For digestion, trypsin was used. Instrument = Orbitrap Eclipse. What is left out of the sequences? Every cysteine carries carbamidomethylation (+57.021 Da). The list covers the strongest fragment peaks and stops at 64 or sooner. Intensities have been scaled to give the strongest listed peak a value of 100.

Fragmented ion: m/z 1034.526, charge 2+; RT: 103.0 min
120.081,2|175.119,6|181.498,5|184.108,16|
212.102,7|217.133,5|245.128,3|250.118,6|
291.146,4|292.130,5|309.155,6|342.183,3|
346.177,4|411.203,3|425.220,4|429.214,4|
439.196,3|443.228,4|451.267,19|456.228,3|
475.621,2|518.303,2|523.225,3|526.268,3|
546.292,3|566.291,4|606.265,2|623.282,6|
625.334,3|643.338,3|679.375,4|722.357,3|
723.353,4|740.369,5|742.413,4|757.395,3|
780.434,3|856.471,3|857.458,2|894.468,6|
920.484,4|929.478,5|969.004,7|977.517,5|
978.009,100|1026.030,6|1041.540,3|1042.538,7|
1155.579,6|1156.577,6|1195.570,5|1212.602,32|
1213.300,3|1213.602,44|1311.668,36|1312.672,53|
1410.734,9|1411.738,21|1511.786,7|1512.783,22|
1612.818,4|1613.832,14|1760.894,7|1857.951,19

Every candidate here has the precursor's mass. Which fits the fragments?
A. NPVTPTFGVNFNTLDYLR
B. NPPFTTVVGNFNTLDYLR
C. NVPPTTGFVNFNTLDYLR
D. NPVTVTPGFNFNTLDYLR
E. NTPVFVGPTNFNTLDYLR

B, peptide NPPFTTVVGNFNTLDYLR. b and y ions with a match: 12 for A, 19 for B, 9 for C, 10 for D and 9 for E.

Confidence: near certain, 99%
Labelled peaks:
120.081,imm. F
175.119,y1
184.108,a2
212.102,b2
291.146,b3-H2O
292.130,b3-NH3
309.155,b3
342.183,int(PPF)
346.177,int(PFT)
439.196,b4-NH3
443.228,int(PPFT)
451.267,y3
456.228,b4
546.292,int(PFTTV)
566.291,y4
679.375,y5
740.369,b7-NH3
757.395,b7
780.434,y6
856.471,b8
894.468,y7
920.484,y16-NH3(2+)
969.004,y17-NH3(2+)
977.517,y17(2+)
1026.030,prec-NH3(2+)
1041.540,y8
1155.579,y9
1156.577,b11-H2O
1195.570,y10-NH3
1212.602,y10
1213.602,y10 13C
1311.668,y11
1312.672,y11 13C
1410.734,y12
1511.786,y13
1612.818,y14